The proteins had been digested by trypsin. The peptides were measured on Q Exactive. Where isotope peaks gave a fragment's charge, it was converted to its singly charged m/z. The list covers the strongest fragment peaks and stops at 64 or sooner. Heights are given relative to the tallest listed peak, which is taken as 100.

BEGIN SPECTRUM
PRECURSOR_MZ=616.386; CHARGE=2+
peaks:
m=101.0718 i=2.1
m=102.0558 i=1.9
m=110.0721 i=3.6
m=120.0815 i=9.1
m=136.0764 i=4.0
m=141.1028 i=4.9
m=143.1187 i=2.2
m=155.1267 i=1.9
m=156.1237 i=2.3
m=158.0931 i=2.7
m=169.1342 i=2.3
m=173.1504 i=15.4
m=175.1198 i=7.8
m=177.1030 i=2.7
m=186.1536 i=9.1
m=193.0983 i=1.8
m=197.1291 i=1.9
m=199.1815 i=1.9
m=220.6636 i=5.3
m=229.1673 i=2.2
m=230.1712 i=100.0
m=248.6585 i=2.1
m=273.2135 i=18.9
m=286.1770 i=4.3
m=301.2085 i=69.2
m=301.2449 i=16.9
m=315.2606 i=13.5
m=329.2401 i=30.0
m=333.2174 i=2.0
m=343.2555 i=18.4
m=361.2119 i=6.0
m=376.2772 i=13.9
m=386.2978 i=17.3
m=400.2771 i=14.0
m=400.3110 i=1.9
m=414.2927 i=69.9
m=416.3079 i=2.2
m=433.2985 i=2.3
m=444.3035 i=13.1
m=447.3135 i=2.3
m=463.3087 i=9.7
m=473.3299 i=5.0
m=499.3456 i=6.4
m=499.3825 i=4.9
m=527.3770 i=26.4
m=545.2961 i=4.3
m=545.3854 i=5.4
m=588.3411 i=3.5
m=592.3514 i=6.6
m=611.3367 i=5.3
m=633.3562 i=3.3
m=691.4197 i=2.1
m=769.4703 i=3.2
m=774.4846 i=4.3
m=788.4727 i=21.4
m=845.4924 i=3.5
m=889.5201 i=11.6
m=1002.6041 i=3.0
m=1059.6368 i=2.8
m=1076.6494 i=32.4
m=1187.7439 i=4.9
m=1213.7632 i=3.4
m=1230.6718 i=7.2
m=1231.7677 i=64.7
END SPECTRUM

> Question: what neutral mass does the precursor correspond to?
1230.757 Da, the result of (m/z minus 1.00728) times 2.

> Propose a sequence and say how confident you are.
[TMT6plex]-ITPVESK[TMT6plex] (0.99)

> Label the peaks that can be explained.
376.2772 is y1, 463.3087 is y2, 592.3514 is y3, 691.4197 is y4, 788.4727 is y5, 889.5201 is y6, 343.2555 is b1, 444.3035 is b2, 769.4703 is b5, 315.2606 is a1, 416.3079 is a2, 1231.7677 is precursor, 102.0558 is E immonium, 230.1712 is intact tag

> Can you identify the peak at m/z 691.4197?
Identity of m/z 691.4197: y4 - the last 4 residues (VESK), charge 1+.

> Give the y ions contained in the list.
y1, y2, y3, y4, y5 and y6.

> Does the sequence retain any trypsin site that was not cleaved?
No, none.

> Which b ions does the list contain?
b1, b2 and b5.